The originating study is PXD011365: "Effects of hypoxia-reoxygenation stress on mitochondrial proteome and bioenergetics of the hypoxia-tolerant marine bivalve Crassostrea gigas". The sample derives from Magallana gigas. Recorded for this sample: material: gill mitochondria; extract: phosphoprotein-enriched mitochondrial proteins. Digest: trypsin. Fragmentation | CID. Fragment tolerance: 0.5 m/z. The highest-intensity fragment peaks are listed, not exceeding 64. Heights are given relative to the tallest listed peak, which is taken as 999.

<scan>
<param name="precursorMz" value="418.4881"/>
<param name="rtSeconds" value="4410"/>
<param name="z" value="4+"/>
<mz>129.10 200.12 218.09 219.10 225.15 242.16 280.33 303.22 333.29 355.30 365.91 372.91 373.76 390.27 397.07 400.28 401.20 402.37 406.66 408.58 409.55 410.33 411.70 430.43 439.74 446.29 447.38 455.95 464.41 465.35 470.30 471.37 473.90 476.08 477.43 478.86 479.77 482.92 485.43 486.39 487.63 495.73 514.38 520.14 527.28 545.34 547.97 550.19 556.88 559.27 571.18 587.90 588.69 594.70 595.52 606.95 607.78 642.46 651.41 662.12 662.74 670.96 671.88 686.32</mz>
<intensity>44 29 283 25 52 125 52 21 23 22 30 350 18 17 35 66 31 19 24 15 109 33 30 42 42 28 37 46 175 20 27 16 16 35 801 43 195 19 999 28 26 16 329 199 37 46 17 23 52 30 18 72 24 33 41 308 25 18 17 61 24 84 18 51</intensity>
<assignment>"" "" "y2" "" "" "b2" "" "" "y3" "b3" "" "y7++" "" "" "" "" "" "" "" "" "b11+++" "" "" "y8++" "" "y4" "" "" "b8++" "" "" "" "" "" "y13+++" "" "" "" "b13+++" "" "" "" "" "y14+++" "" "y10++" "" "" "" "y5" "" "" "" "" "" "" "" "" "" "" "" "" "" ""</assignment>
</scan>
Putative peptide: LQIKVDDDGKIIDAK
Confidence: confident
PTMs: none | Matched intensity: 58% | Backbone bonds with an ion: 10 of 14 | Observed mass: 1669.923 Da | Order not shown by the fragments: K4-V5, G9-K10, A14-K15